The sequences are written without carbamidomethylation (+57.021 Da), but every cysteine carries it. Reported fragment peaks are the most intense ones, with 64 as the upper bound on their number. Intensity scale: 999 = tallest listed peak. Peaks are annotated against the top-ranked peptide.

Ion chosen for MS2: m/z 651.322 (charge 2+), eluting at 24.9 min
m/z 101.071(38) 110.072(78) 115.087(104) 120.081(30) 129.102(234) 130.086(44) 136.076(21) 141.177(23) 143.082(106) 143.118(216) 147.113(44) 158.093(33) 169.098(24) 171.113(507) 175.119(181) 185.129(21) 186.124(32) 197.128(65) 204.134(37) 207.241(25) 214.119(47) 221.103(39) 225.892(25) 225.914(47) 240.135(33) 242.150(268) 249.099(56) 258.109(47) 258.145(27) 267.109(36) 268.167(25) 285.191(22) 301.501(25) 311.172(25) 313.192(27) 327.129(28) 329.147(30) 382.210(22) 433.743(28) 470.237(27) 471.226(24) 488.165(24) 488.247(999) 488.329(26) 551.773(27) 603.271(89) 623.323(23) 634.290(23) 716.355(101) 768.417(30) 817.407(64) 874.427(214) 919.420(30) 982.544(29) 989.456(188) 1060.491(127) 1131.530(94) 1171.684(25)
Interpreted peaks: 175.119 (y1+), 488.247 (y4+), 603.271 (y5+), 716.355 (y6+), 817.407 (y7+), 874.427 (y8+), 989.456 (y9+), 1060.491 (y10+), 1131.530 (y11+), 171.113 (b2+), 242.150 (b3+), 158.093 (y1-NH3+), 470.237 (y4-H2O+), 143.118 (a2+), 115.087 (internal AA-CO), 143.082 (internal AA), 214.119 (internal AAA), 258.109 (internal AAD), 329.147 (internal AAAD)
Top hit: VAAADGTIDPSER
Posterior probability: 0.99
Close rivals: none close
Mods: none
Molecular formula: C53H88N16O22
Calculated monoisotopic mass: 1300.6259 Da
Share of listed intensity explained: 70%
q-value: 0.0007
Neutral mass: 1300.629 Da
Termini: one end was not made by the enzyme

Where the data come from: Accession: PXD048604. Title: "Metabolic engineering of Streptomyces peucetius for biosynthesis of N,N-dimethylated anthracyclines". The sample was obtained from Streptomyces peucetius subsp. caesius. Peptides were generated by digestion with trypsin. Instrument = Q Exactive HF; fragmentation = HCD.